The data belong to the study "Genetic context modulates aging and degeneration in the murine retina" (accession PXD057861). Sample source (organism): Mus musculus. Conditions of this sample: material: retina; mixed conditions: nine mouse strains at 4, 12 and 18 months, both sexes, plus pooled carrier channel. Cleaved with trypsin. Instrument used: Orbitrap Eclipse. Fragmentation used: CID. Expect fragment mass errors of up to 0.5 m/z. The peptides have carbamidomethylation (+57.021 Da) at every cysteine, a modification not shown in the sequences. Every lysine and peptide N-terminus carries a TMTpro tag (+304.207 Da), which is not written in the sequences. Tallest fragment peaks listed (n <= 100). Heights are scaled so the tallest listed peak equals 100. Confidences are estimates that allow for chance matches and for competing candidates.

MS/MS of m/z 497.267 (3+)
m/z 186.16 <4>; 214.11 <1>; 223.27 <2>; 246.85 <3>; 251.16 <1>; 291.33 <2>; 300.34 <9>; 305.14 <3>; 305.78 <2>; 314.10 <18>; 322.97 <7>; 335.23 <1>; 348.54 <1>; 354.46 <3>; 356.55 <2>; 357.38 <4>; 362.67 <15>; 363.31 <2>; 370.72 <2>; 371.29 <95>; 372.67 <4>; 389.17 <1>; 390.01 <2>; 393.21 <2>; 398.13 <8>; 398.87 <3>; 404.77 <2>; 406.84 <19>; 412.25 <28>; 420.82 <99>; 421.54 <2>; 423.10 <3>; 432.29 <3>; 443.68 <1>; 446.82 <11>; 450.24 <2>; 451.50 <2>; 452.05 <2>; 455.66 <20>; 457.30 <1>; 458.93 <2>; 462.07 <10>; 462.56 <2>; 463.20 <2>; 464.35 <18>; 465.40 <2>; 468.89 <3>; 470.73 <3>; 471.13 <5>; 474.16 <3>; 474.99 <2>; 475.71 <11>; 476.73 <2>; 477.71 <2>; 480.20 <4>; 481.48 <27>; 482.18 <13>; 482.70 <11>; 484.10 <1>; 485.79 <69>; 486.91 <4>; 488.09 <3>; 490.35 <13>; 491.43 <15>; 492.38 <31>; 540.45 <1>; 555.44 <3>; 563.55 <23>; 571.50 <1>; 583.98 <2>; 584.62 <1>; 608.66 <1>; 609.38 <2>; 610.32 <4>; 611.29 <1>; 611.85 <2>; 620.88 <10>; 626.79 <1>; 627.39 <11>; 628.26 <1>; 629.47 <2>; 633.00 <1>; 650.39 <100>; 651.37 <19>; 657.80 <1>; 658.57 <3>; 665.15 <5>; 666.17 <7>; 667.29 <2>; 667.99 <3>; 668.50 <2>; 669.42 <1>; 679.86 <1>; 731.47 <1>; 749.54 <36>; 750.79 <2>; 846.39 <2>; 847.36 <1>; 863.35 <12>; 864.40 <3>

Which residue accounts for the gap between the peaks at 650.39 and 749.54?
That is a gap of 99.15, so it matches valine (V) (residue mass 99.07).

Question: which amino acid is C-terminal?
Arginine (R)

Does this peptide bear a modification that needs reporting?
No modification to report.

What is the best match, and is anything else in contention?
ANHNVSAPYGR (confidence 99%)

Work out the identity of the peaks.
314.10: b(3)++, 371.29: b(4)++, 420.82: b(5)++, 432.29: y(8)++, 464.35: b(6)++, 490.35: b(2), 492.38: y(4), 563.55: y(5), 620.88: b(9)-H2O++, 627.39: b(3), 628.26: b(3) 13C, 650.39: y(6), 651.37: y(6) 13C, 658.57: b(10)++, 749.54: y(7), 863.35: y(8), 864.40: y(8) 13C

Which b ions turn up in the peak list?
b2, b3, b4, b5, b6 and b10.